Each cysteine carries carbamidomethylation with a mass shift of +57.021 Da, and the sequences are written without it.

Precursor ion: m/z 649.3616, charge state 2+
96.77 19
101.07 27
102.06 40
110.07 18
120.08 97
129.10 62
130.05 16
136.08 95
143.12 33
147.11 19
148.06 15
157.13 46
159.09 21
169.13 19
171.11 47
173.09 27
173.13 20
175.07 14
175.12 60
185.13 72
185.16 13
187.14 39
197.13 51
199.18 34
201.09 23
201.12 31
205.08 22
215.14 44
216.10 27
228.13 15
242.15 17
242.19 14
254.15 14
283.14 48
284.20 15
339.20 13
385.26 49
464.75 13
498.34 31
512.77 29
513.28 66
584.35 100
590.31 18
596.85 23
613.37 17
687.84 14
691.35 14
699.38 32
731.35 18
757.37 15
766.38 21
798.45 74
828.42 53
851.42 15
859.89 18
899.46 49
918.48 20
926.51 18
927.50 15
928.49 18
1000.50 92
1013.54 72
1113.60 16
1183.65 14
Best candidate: IGISQGQDLPLR via the M+1 peak - probable
Chemical formula: C56H97N17O18
Explained intensity: 22%
Bond coverage: 9 of 11
Precursor neutral mass: 1296.709 Da (M+1 peak)
Order not shown by the fragments: G6-Q7, P10-L11
What each peak is:
101.07: imm Q
143.12: a2+
171.11: b2+
175.12: y1+
284.20: b3+
385.26: y3+
498.34: y4+
613.37: y5+
798.45: y7+
926.51: y8+
1013.54: y9+
1183.65: y11+

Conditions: Proteins extracted in 2% SDC with sonication, reduced, alkylated and digested twice with trypsin, desalted on C18 tips; label-free reverse-phase nanoLC (180 min gradient) on a Q Exactive Plus, positive mode, top-10 HCD. Sample conditions: organism: Synechococcus; treatment: cyanophage infection. Digestion of the proteins employed trypsin. Fragmentation: HCD.